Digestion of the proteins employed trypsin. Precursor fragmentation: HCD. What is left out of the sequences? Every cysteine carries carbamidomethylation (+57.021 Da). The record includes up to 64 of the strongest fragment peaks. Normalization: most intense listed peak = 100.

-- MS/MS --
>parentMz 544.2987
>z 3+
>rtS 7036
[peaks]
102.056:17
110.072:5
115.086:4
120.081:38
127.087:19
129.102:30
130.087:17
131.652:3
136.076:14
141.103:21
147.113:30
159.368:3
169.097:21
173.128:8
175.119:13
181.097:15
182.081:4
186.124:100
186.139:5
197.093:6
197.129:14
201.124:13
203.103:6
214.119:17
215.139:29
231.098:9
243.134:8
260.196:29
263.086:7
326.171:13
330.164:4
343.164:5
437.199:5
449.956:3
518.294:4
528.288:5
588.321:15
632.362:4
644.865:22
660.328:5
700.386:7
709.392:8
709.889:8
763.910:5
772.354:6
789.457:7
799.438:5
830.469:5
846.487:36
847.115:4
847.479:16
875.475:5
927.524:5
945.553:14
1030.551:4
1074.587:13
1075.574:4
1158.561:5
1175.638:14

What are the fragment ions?
y1 = 147.113, y2 = 260.196, y6 = 789.457, y7 = 846.487, y8 = 945.553, y9 = 1074.587, y10 = 1175.638, y10++ = 588.321, y11++ = 644.865, y12++ = 709.392, b2 = 214.119, b3 = 343.164, y1-H2O = 129.102, y1-NH3 = 130.087, y4-H2O = 518.294, y8-H2O = 927.524, y12-H2O++ = 700.386, b2-NH3 = 197.093, a2 = 186.124, internal LT-H2O = 197.129, internal TE-CO = 203.103, internal LT = 215.139, internal TE = 231.098, internal EL = 243.134, internal TEV = 330.164, imm(E) = 102.056, imm(F) = 120.081, y12++ isotope = 709.889

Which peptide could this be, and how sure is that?
NVELTEVGPRFELK, probability 99%

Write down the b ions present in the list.
b2 and b3.